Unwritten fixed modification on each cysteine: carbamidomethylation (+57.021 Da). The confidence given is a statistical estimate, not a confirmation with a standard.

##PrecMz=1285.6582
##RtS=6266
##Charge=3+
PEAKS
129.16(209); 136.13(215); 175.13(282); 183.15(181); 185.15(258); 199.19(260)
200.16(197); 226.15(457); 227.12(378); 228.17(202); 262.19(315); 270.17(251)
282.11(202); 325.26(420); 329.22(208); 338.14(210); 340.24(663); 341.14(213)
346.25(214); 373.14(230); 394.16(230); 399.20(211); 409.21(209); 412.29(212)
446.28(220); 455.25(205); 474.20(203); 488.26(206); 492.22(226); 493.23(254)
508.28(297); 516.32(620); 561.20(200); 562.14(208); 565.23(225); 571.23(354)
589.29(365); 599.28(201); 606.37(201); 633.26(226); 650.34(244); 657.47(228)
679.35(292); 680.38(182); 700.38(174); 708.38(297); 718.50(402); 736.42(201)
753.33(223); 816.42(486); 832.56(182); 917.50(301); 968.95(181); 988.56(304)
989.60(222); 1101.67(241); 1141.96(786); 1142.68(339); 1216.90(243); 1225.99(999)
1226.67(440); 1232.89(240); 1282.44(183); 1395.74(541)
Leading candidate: STVGFNFLAEPELPAPQVSEAQAEQILATHYGLQAK
Certainty: good
Modified residues: none | Calculated monoisotopic mass: 3853.9527 Da | Error: +0.0 ppm | Explained intensity: 41% | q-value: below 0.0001 | Protein match: Aminotransferase class-III (MSMEG_5211, A0R2R8) | Residues: 6-41 | Taxon: Mycolicibacterium smegmatis | Measured neutral mass: 3853.953 Da | Order not shown by the fragments: S1-F5, L8-E12, P14-A15, P16-I26, G32-L33, Q34-K36
What each peak is: 1225.99 y23^2+ | 1141.96 y21^2+ | 340.24 y6^2+ | 516.32 y5 | 816.42 y7 | 589.29 b6-NH3 | 988.56 y9 | 917.50 y8 | 679.35 y6 | 270.17 b3-H2O | 1101.67 y10 | 492.22 b5 | 753.33 b7 | 989.60 y9 isotope | 136.13 immonium Y | 346.25 y3 | 129.16 y1-H2O | 329.22 y3-NH3 | 474.20 b5-H2O | 736.42 y13^2+ or b7-NH3 | 606.37 b6 | 1282.44 y24^2+

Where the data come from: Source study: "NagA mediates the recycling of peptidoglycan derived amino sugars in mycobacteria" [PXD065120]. The analysed material came from Mycolicibacterium smegmatis. Sample details: material: whole cells; medium: Middlebrook 7H9; time: mid-exponential phase (OD600 0.8); genotype: wild type. Proteins were cut into peptides with trypsin. Data were collected on Orbitrap Fusion. Fragment tolerance: 0.5 m/z.